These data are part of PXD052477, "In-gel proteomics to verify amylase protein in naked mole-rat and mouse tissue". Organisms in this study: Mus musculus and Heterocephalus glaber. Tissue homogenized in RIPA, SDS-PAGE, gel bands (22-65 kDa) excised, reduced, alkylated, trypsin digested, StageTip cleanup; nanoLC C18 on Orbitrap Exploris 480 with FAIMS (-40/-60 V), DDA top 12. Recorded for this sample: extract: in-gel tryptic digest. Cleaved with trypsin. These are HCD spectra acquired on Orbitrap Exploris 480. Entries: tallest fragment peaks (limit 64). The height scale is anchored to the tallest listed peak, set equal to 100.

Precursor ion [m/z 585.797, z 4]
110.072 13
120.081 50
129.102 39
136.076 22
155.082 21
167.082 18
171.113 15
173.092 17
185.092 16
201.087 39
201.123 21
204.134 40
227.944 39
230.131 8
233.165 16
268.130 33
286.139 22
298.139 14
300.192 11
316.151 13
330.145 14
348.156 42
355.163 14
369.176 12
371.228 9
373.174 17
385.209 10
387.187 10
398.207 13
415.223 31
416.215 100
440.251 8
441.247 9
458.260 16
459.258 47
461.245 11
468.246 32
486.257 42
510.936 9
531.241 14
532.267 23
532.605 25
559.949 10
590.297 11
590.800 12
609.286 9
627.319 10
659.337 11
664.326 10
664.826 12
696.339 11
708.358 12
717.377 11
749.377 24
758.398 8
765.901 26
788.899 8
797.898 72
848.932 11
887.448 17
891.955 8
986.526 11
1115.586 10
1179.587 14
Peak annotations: y2 = 204.134 | y4 = 416.215 | y5 = 531.241 | y6 = 659.337 | y7 = 758.398 | y8 = 887.448 | y9 = 986.526 | y12^2 = 664.326 | y14^2 = 749.377 | y15^2 = 797.898 | y15^3 = 532.267 | y17^2 = 891.955 | y18^3 = 627.319 | b2 = 201.087 | b3 = 348.156 | b4 = 461.245 | y1-18 = 129.102 | y4-18 = 398.207 | y14-64^2 = 717.377 | y15-64^2 = 765.901 | y15-18^2 = 788.899 | b3-18 = 330.145 | a2 = 173.092 | internal PG = 155.082 | internal PS-18 = 167.082 | internal GL = 171.113 | internal PS = 185.092 | internal PST-18 = 268.130 | internal PST = 286.139 | internal VKDP = 440.251 | internal PGLGM(ox)H = 609.286 | immonium H = 110.072 | immonium F = 120.081 | y15^3 13C = 532.605 | y12^2 13C = 664.826
Putative peptide: EAFLPSTPGLGM(ox)HVEVKDPDGK
Estimated probability: 99%
Modified residues: oxidation on M12
Formula: C103H162N26O34S
Explained intensity: 62%
Bond coverage: 14 of 21
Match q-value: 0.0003
Protein: Transmembrane emp24 domain-containing protein 4 (Tmed4, G5BIL0)
Residues: 66-87
Taxon: Heterocephalus glaber
Observed mass: 2339.159 Da